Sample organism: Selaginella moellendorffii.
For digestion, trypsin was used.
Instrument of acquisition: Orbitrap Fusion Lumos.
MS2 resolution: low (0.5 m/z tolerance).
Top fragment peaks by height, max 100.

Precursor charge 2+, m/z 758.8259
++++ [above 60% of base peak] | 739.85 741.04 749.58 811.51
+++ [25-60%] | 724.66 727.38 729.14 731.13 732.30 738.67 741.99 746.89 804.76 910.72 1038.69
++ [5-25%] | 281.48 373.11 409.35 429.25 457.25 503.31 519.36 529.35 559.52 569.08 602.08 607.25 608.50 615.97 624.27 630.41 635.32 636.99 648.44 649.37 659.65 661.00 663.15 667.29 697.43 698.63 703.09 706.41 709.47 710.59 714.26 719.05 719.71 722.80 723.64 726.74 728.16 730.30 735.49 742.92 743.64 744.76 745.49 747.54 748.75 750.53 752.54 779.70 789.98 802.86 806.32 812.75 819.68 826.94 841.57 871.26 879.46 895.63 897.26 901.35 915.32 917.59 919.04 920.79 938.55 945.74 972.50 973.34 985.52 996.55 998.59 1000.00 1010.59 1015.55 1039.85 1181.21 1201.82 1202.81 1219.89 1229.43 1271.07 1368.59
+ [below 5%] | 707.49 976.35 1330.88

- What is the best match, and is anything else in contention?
  ADEYQVYEEQDK
Reliability: 99%

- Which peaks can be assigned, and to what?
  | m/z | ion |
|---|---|
| 519.36 | y4 |
| 648.44 | y5 |
| 811.51 | y6 |
| 910.72 | y7 |
| 1038.69 | y8 |
| 1201.82 | y9 |
| 607.25 | b5 |
| 706.41 | b6 |
| 998.59 | b8 |
| 630.41 | y5-H2O |
| 841.57 | a7 |
| 749.58 | precursor-H2O^2 |
| 649.37 | y5 isotope |
| 1039.85 | y8 isotope |

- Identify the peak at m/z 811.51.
  At m/z 811.51: y6, corresponding to the last 6 residues (YEEQDK), charge 1+.